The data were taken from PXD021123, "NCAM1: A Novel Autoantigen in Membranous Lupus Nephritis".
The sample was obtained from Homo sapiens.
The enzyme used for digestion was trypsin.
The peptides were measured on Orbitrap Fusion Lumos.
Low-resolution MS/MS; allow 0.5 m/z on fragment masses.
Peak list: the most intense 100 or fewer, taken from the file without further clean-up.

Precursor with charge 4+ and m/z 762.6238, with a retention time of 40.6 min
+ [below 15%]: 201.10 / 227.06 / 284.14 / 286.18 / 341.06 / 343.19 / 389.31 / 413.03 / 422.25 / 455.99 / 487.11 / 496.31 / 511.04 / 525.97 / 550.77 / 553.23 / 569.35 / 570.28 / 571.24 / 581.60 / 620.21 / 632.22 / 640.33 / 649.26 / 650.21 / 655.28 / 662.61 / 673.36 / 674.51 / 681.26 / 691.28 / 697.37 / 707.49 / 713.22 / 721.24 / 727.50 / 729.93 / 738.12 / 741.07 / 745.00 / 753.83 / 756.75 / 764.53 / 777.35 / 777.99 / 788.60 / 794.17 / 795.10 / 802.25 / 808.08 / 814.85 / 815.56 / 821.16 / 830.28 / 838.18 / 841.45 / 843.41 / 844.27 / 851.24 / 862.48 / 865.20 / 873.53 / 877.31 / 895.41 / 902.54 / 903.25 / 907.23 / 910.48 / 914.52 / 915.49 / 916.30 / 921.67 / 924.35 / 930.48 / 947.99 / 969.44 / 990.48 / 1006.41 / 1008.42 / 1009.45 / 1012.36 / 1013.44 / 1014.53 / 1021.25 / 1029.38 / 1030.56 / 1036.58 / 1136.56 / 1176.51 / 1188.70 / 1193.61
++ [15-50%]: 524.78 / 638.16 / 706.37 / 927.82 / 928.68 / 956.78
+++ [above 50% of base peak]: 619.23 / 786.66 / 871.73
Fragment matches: 389.31 y3 +ITR, 706.37 y6 +GFL, 843.41 y7 +H, 914.52 y8 +A, 786.66 y15²⁺, 524.78 y15³⁺, 814.85 y16²⁺ +G, 871.73 y17²⁺ +P(ox), 581.60 y17³⁺, 927.82 y18²⁺ +P(ox), 619.23 y18³⁺, 956.78 y19²⁺ +G, 638.16 y19³⁺, 808.08 y24³⁺, 902.54 y27³⁺ +P(ox)P(ox)G, 286.18 b3 +GLD, 343.19 b4 +G, 895.41 b10, 1008.42 b11 +L, 1136.56 b12 +Q, 1193.61 b13 +G, 877.31 b10-H2O, 990.48 b11-H2O, 1176.51 b13-NH3, 729.93 b16-H2O²⁺ or y14²⁺, 707.49 y6 isotope, 844.27 y7 isotope, 915.49 y8 isotope, 1009.45 b11 isotope
Leading candidate: GLDGP(ox)P(ox)GPDGLQGP(ox)P(ox)GP(ox)P(ox)GTSSVAHGFLITR [0.40] or GLDGPP(ox)GP(ox)DGLQGP(ox)P(ox)GP(ox)P(ox)GTSSVAHGFLITR [0.35]
Too few site-determining ions to place the modification firmly.
Precursor neutral mass: 3046.466 Da